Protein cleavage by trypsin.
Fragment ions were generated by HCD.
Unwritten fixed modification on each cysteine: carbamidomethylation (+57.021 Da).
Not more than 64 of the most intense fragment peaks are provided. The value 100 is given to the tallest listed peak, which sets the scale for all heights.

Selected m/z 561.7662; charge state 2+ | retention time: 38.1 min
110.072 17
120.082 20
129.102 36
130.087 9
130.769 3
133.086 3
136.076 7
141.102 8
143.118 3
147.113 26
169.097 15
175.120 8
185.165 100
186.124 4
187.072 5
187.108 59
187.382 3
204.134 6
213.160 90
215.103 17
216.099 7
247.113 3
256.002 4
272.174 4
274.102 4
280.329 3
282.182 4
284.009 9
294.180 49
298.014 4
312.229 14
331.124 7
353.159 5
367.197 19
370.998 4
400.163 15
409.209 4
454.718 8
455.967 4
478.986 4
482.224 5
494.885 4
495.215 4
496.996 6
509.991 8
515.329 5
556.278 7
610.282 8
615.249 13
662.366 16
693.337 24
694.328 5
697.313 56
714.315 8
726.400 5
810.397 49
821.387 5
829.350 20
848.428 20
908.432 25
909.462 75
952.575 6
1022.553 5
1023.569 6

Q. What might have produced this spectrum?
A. N[+0.9840]VSQHFDFK (99%)

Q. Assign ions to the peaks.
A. 110.07 [H immonium] | 120.08 [F immonium] | 129.10 [y1-H2O] | 130.09 [y1-NH3] | 147.11 [y1] | 187.11 [a2] | 215.10 [b2] | 294.18 [y2] | 353.16 [SQH internal] | 400.16 [HFD internal] | 409.21 [y3] | 454.72 [y7++] | 556.28 [y4] | 693.34 [y5] | 829.35 [b7] | 908.43 [y7]